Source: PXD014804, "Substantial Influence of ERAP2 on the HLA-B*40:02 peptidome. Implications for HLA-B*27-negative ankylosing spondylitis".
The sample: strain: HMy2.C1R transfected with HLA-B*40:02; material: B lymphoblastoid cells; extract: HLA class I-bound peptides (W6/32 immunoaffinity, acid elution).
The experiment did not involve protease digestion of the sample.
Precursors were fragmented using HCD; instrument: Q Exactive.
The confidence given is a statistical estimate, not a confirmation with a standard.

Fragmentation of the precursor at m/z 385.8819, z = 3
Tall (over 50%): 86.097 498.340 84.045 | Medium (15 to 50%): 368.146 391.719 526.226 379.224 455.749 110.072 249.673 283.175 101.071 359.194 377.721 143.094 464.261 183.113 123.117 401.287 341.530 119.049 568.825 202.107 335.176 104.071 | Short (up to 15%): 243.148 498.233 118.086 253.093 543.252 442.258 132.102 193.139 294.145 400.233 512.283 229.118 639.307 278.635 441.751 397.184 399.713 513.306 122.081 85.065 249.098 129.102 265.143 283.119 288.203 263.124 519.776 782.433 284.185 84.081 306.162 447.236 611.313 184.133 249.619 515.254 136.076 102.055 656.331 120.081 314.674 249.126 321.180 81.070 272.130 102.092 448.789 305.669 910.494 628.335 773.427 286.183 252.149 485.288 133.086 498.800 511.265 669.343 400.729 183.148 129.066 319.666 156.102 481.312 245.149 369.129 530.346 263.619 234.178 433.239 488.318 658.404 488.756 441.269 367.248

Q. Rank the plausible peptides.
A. HDFRLIQQV [99%]

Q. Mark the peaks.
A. L/I immonium 86.097; Q-NH3 immonium 84.045; b6²⁺ 391.719; b7²⁺ 455.749; H immonium 110.072; Q immonium 101.071; b5²⁺ 335.176; y1 118.086; b2 253.093; y2-NH3 229.118; b4²⁺ 278.635; b8²⁺ 519.776; b6 782.433; b7-NH3²⁺ 447.236; F immonium 120.081; b7 910.494; b8-NH3²⁺ 511.265; b5 669.343; int(FRLI) 530.346

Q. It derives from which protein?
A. ATP-binding cassette sub-family F member 2 (ABCF2, Q9UG63), residues 571 to 579.